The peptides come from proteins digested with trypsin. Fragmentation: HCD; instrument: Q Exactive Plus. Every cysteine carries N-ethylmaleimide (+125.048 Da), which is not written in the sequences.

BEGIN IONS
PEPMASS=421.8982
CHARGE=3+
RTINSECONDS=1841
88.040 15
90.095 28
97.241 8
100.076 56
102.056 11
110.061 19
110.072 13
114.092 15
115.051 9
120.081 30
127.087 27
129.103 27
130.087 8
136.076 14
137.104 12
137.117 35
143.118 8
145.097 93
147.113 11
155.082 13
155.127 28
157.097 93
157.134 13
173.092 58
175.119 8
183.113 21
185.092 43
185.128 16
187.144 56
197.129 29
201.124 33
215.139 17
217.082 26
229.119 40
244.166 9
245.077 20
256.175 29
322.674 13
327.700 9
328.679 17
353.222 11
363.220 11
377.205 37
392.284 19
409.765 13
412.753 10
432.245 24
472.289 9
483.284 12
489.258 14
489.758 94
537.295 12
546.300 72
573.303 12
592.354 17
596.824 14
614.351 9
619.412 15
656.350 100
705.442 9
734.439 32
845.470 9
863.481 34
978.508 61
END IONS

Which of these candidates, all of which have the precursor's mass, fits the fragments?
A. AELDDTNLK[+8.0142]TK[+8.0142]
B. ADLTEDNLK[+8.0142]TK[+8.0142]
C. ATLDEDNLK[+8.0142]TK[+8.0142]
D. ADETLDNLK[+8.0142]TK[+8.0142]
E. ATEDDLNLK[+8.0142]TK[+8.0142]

Answer: C (ATLDEDNLK[+8.0142]TK[+8.0142]).

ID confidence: 99%
Peak assignments: 88.040 immonium D; 102.056 immonium E; 137.117 y1-H2O; 145.097 a2; 155.082 b2-H2O; 155.127 y1; 173.092 b2; 256.175 y2; 392.284 y3; 432.245 y7 2+; 489.758 y8 2+; 537.295 y9-H2O 2+; 546.300 y9 2+; 596.824 y10 2+; 619.412 y5; 734.439 y6; 845.470 y7-H2O; 863.481 y7; 978.508 y8